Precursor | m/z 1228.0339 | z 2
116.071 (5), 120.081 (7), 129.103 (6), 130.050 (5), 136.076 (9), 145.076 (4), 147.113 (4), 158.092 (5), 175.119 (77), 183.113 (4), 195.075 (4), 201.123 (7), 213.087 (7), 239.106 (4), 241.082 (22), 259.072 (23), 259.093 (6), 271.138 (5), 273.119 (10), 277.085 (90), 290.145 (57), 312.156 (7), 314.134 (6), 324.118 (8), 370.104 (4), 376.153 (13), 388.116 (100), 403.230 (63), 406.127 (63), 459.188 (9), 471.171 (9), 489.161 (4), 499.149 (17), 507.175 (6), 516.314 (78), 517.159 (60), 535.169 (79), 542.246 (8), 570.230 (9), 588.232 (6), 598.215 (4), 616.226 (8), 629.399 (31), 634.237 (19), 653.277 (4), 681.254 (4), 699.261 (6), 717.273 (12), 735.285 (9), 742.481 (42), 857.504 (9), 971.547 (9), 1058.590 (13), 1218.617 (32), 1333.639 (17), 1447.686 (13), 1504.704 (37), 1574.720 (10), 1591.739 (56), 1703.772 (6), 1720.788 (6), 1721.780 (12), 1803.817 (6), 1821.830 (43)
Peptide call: (+42.01)-SEM(+15.99)EVTESGNDC(+57.02)SNDLLLLDR, firm
Modified residues: acetylation on the N-terminus, oxidation on M3 and carbamidomethylation on C12 | Calculated mass: 2454.0526 Da | Precursor error: +0.2 ppm | Share of listed intensity explained: 85% | Bond coverage: 20 of 20 | Neutral mass: 2454.053 Da | Order taken from the database: none
Labelled peaks: 130.050 -> b1, 158.092 -> y1-NH3, 175.119 -> y1, 183.113 -> internal-VT-H2O, 201.123 -> internal-VT, 241.082 -> b2-H2O, 259.093 -> b2, 273.119 -> y2-NH3, 277.085 -> internal-EM(+15.99), 290.145 -> y2, 376.153 -> internal-M(+15.99)EV, 388.116 -> b3-H2O, 403.230 -> y3, 406.127 -> b3, 471.171 -> b4-CH4SO, 507.175 -> a4, 516.314 -> y4, 517.159 -> b4-H2O, 535.169 -> b4, 616.226 -> b5-H2O, 629.399 -> y5, 634.237 -> b5, 717.273 -> b6-H2O, 735.285 -> b6, 742.481 -> y6, 857.504 -> y7, 971.547 -> y8, 1058.590 -> y9, 1218.617 -> y10, 1333.639 -> y11, 1447.686 -> y12, 1504.704 -> y13, 1574.720 -> y14-NH3, 1591.739 -> y14, 1720.788 -> y15, 1803.817 -> y16-H2O, 1821.830 -> y16

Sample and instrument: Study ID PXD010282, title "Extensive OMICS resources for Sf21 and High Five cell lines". The study's record names Spodoptera frugiperda and Trichoplusia ni. The sample: strain: Sf21; material: cells; extract: tryptic peptides, high pH reversed-phase prefractionated; method: MaxQuant Andromeda peak list, HCD FTMS. Digestion enzyme: trypsin. Where isotope peaks gave a fragment's charge, it was converted to its singly charged m/z.